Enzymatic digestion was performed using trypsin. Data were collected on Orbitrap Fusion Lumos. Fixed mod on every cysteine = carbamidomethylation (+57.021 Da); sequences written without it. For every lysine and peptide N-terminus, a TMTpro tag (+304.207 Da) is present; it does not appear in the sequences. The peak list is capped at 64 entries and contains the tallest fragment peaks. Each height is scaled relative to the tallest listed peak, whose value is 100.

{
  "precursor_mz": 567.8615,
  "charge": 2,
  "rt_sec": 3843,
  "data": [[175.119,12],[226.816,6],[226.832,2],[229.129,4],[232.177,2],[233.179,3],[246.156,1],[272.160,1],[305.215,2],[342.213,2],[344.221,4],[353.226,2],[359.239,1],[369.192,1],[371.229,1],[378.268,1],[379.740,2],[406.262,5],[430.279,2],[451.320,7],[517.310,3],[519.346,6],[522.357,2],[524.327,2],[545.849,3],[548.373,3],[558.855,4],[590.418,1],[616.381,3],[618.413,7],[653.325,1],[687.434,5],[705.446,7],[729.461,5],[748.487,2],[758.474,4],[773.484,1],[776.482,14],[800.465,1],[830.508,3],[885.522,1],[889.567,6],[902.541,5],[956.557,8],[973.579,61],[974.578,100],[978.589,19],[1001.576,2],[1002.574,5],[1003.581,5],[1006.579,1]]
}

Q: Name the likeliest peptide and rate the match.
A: TLVSALAR
Confidence: very high, 99%

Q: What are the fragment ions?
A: y1 (175.119), y2-17 (229.129), y2 (246.156), int. SAL (272.160), cleaved tag (305.215), y3-17 (342.213), y3 (359.239), int. LVSA (371.229), a1 (378.268), b1 (406.262), y4 (430.279), y5 (517.310), b2 (519.346), precursor-18(2+) (558.855), a3 (590.418), y6 (616.381), b3 (618.413), b4-18 (687.434), b4 (705.446), y7 (729.461), a5 (748.487), b5-18 (758.474), b5 (776.482), b6 (889.567)

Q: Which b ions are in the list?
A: b1, b2, b3, b4, b5 and b6.

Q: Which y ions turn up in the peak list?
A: y1, y2, y3, y4, y5, y6 and y7.

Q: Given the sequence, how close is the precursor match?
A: The calculated m/z equals 567.8619; accordingly, the error equals -0.7 ppm.

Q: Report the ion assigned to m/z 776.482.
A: m/z: 776.482 | Ion: b5 | Description: the first 5 residues (TLVSA), charge 1+